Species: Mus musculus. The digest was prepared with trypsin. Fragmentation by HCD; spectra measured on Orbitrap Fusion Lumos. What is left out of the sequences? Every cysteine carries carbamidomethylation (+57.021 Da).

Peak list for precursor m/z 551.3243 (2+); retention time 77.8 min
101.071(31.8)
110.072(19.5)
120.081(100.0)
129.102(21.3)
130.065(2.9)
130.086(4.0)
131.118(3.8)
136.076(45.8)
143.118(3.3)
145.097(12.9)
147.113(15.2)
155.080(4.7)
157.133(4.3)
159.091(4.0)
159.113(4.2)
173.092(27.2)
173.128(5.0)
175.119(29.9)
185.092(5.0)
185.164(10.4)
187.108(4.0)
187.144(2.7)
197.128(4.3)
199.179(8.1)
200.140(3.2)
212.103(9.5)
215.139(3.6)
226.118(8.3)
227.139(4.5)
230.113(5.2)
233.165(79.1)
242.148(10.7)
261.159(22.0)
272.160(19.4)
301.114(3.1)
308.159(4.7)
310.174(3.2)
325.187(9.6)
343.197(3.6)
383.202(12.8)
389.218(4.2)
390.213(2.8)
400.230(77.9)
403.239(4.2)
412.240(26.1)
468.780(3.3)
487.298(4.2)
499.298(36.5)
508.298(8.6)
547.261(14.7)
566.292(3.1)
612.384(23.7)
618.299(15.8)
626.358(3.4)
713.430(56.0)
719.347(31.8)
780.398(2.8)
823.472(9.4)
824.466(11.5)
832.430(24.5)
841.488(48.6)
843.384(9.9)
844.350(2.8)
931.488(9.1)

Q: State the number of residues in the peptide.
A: 9 amino acid residues.

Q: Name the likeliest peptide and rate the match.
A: FLQTLVPQR
Confidence in the match: very high, 99%
Not ruled out: none in contention

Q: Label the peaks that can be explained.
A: y1+ at 175.119 | y3+ at 400.230 | y4+ at 499.298 | y5+ at 612.384 | y6+ at 713.430 | y7+ at 841.488 | b2+ at 261.159 | b3+ at 389.218 | y3-NH3+ at 383.202 | y7-H2O+ at 823.472 | y7-NH3+ at 824.466 | y7-H2O++ at 412.240 | y8-H2O++ at 468.780 | a2+ at 233.165 | internal TL-CO at 187.144 | internal VP at 197.128 | internal QT-H2O at 212.103 | internal TL at 215.139 | internal PQ at 226.118 | internal QT at 230.113 | internal LQ at 242.148 | internal VPQ at 325.187 | internal LQT at 343.197 | imm(Q) at 101.071 | imm(F) at 120.081

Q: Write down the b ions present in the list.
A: b2 and b3.

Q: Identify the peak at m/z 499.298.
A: mz=499.298; ion=y4+; description=the last 4 residues (VPQR), charge 1+

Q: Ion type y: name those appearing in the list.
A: y1, y3, y4, y5, y6 and y7.

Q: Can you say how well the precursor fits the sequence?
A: From the calculated m/z, 551.3244, an error of -0.2 ppm follows.